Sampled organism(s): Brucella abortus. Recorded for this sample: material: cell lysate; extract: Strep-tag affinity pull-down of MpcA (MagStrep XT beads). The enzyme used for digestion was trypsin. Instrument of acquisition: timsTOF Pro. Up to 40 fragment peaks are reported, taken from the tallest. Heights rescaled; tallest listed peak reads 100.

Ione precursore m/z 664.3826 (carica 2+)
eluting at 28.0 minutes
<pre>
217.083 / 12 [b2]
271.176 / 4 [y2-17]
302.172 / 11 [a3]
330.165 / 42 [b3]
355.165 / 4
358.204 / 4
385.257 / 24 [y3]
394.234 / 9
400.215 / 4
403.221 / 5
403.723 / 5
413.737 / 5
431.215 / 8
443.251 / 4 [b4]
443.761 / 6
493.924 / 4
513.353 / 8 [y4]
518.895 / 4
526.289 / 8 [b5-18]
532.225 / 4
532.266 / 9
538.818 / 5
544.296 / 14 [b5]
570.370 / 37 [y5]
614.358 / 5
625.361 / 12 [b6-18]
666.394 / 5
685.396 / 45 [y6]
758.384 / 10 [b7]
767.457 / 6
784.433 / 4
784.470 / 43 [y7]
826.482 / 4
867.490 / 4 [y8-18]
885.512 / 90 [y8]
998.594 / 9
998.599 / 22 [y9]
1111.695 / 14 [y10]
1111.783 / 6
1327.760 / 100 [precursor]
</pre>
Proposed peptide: TDIITVDGKPLR
Confidence: 99%
Molecular formula: C58H102N16O19 | Monoisotopic mass: 1326.7507 Da | Precursor error: -0.1 ppm | Backbone bonds with an ion: 8 of 11 | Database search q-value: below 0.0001 | Order not fixed by the main ion series: T1-D2, P10-R12